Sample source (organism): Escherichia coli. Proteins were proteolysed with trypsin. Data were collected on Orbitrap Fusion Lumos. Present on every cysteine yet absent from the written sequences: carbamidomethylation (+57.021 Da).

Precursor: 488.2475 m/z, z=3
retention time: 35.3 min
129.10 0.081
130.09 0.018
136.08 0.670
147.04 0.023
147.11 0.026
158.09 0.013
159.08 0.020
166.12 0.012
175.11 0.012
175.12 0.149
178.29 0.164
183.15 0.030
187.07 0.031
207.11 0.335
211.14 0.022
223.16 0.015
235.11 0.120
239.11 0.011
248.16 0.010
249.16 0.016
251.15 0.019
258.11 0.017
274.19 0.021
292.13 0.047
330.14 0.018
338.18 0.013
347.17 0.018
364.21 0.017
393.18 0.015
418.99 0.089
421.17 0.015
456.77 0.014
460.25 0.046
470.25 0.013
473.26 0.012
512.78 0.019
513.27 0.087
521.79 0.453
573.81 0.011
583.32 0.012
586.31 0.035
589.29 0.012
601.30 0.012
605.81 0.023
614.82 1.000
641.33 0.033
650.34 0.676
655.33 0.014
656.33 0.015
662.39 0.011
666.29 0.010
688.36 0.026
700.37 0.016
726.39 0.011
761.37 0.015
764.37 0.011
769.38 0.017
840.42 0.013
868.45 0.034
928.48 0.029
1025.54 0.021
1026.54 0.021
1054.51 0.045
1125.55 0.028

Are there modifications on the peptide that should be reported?
No reportable modification.

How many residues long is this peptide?
Peptide length = 13 residues.

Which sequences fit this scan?
YAGEPTRVEIGDR
ID confidence: very high, 99%

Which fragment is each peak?
614.82 y11^2 | 650.34 y12^2 | 136.08 imm. Y | 521.79 y9^2 | 207.11 a2 | 175.12 y1 | 235.11 b2 | 513.27 y9-NH3^2 | 292.13 b3 | 460.25 y4 | 586.31 y10^2 | 641.33 y12-H2O^2 | 187.07 int(GE) | 928.48 y8-NH3 | 688.36 y6 | 605.81 y11-H2O^2 | 1026.54 y9-NH3 isotope | 1025.54 y9-NH3 | 159.08 int(GE-CO) | 512.78 y9-H2O^2 | 330.14 y3-NH3 | 347.17 y3 | 258.11 int(AGE) | 393.18 a4 | 421.17 b4 | 158.09 y1-NH3 | 589.29 y5 | 473.26 y8^2 | 583.32 int(PTRVE)